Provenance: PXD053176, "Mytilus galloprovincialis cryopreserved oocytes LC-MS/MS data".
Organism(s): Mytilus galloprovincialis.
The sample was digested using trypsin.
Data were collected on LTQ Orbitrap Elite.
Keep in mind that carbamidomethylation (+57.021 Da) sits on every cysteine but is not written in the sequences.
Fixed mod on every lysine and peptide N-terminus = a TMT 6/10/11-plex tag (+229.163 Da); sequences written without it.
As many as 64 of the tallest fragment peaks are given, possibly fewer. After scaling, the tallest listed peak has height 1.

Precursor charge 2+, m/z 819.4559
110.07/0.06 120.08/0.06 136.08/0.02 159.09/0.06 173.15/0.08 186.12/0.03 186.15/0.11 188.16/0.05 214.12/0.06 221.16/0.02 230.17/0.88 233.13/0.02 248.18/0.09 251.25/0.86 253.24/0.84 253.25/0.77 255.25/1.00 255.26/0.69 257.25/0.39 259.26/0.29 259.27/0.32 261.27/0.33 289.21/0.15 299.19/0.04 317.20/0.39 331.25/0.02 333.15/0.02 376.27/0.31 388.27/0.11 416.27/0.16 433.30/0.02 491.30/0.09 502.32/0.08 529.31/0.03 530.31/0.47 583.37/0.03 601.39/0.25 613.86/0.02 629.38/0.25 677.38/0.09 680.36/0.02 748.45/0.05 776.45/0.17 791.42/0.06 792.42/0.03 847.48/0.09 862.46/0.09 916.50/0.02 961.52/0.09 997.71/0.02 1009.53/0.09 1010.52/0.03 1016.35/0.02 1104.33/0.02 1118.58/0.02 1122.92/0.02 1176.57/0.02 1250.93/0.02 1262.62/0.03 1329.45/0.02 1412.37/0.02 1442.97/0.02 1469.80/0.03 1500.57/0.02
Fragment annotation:
376.27  y1
491.30  y2
677.38  y3
791.42  y4
862.46  y5
1009.53  y6
317.20  b1
416.27  b2
530.31  b3
629.38  b4
776.45  b5
847.48  b6
289.21  a1
388.27  a2
502.32  a3
601.39  a4
333.15  internal FAN
120.08  immonium F
159.09  immonium W
230.17  intact tag
Potential peptides:
1) SVNVFANWDK, near certain, 99%
Mods: only the fixed ones; Elemental formula: C70[13C]8H118N16[15N]2O20; Calculated mass: 1636.8979 Da; Bonds covered: 9 of 9; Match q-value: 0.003; Protein: VWFD domain-containing protein (MGAL_10B075027, A0A8B6DL53); Residues: 247-256; Residues the ladder does not order: none